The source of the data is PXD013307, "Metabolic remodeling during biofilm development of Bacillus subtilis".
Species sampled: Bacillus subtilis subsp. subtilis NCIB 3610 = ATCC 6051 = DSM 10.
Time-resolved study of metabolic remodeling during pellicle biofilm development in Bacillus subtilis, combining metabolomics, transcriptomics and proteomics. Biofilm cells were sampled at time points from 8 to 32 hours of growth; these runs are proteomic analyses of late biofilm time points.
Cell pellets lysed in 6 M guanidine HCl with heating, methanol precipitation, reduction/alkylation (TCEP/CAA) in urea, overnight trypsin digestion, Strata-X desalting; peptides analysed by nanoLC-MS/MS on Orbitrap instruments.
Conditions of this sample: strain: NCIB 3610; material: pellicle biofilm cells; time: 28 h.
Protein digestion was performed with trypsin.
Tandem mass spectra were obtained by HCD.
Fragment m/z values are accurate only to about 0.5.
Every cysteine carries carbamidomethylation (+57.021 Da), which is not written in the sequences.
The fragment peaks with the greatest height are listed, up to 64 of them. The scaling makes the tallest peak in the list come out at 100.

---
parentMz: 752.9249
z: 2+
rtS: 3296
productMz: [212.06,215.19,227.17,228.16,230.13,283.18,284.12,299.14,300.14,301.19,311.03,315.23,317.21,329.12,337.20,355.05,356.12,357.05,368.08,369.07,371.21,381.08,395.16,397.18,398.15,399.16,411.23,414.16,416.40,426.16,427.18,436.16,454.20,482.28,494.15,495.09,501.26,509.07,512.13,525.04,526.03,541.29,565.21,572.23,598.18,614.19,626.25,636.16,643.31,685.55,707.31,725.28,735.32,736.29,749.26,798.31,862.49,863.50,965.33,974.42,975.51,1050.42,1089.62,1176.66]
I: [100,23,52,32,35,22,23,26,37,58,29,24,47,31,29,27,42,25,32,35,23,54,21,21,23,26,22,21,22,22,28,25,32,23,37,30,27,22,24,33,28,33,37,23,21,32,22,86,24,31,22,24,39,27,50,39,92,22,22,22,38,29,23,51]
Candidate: ASAVSNILIAAIM(+15.99)SK
Reliability: confident
Modifications: oxidation on M13
Calculated mass: 1503.8331 Da
Error: +1.4 ppm
Share of listed intensity explained: 37%
Backbone bonds with an ion: 10 of 14
Protein match: Homoserine kinase (thrB, P04948)
Protein positions: 197-211
Organism: Bacillus subtilis
Fragment assignments: 381.08 = y3 | 494.15 = y4 | 565.21 = y5 | 636.16 = y6 | 749.26 = y7 | 862.49 = y8 | 975.51 = y9 | 1089.62 = y10 | 1176.66 = y11 | 230.13 = b3 | 329.12 = b4 | 643.31 = b7 | 212.06 = b3-H2O | 311.03 = b4-H2O | 398.15 = b5-H2O | 512.13 = b6-H2O | 626.25 = b7-NH3 | 863.50 = y8 M+1